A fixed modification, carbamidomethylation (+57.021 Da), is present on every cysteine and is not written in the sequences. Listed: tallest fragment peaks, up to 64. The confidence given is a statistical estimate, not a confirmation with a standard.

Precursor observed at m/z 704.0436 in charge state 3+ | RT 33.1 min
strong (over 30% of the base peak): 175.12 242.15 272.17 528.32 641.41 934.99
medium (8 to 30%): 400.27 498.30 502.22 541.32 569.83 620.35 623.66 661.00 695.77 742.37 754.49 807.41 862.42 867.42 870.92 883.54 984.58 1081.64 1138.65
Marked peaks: {"175.12": "y1+", "272.17": "y2+", "400.27": "y3+", "528.32": "y4+", "641.41": "y5+", "754.49": "y6+", "883.54": "y7+", "984.58": "y8+", "1081.64": "y9+", "541.32": "y9++", "1138.65": "y10+", "569.83": "y10++", "620.35": "y11++", "934.99": "y16++", "623.66": "y16+++", "242.15": "b2+", "498.30": "b4+", "862.42": "y15-NH3++"}
Match: IQKQEEDTGPTELLQKPR
Match confidence: 99%
Formula: C90H152N26O32; Calculated mass: 2109.1066 Da; Precursor error: +1.1 ppm; Cleavages seen: 13 of 17; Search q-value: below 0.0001; Neutral mass: 2109.109 Da; Order taken from the database: I1-Q2, K3-Q4, E5-D7

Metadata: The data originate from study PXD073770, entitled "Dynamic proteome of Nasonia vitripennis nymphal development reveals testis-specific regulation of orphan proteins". The analysed material came from Nasonia vitripennis. Digestion was done with trypsin. Run on Q Exactive HF.